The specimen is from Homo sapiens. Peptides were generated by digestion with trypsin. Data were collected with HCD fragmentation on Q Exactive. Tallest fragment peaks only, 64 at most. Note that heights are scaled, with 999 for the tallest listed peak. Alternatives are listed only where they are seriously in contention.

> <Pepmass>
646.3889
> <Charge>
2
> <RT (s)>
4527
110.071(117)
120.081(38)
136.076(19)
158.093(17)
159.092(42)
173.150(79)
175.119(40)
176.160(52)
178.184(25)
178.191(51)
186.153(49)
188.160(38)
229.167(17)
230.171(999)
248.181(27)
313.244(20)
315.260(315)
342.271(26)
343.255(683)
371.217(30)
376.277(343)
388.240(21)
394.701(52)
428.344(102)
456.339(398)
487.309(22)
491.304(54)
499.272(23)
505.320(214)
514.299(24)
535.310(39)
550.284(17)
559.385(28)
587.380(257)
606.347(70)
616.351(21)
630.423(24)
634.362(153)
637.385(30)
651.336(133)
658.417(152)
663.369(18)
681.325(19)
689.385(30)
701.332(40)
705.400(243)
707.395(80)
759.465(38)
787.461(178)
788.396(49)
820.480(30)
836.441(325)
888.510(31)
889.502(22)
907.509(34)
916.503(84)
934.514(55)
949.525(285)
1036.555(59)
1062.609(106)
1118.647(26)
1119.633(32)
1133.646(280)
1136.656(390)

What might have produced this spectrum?
  (+229.16)-LIMAEEK(+229.16), probability 0.95

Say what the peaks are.
230.171 [tag ion], 315.260 [a1], 343.255 [b1], 376.277 [y1], 428.344 [a2], 456.339 [b2], 487.309 [y2-H2O], 505.320 [y2], 559.385 [a3], 587.380 [b3], 616.351 [y3-H2O], 630.423 [a4], 634.362 [y3], 637.385 [precursor-H2O^2], 658.417 [b4], 705.400 [y4], 759.465 [a5], 787.461 [b5], 836.441 [y5], 888.510 [a6], 916.503 [b6], 949.525 [y6]

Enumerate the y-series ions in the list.
y1, y2, y3, y4, y5 and y6.

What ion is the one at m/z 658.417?
The ion at m/z 658.417 is b4, corresponding to the first 4 residues (LIMA), charge 1+.